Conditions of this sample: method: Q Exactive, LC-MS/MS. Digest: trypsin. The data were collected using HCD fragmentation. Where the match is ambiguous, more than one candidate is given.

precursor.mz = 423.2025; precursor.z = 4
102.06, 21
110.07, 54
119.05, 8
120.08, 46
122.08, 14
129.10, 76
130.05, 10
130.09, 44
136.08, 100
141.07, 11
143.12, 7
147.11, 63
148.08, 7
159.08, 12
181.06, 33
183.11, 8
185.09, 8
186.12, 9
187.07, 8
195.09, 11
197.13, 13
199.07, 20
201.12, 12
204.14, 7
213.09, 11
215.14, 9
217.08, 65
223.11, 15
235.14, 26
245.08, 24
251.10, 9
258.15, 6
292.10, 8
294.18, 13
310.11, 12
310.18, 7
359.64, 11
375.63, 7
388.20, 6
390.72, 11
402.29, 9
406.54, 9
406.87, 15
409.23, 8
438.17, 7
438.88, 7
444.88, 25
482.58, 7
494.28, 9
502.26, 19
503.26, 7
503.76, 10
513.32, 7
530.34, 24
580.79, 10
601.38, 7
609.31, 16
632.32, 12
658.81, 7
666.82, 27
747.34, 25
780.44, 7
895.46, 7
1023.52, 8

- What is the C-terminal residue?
  Residue: lysine (K).

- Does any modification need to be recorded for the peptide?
  No, nothing to report.

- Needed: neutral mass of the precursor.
  In daltons, 1688.781, from (m/z − 1.00728) × 4.

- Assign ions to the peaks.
  imm(Y) 136.08
y1-18 129.10
a2 217.08
y1 147.11
imm(H) 110.07
y1-17 130.09
y11(2+) 666.82
y11(3+) 444.88
y4 530.34
b2 245.08
imm(E) 102.06
y10(2+) 609.31
int. SY-28 223.11
int. DGH 310.11
int. GH 195.09
y8-17(2+) 503.76
y9(2+) 580.79
y10(3+) 406.54
int. SY 251.10
y3 402.29
y8 1023.52
y12(3+) 482.58
y4-17 513.32
y7 895.46
y6 780.44
y8-18(2+) 503.26

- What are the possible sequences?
  - DEIDGHQDSYQRVK 0.99

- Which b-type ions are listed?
  b2.

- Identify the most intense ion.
  At m/z 136.08 the ion is imm(Y), which denotes the immonium ion of tyrosine.

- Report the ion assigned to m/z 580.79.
  The signal at m/z 580.79 corresponds to y9(2+), namely the last 9 residues (HQDSYQRVK), charge 2+.

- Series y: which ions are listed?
  y1, y3, y4, y6, y7, y8, y9, y10, y11 and y12.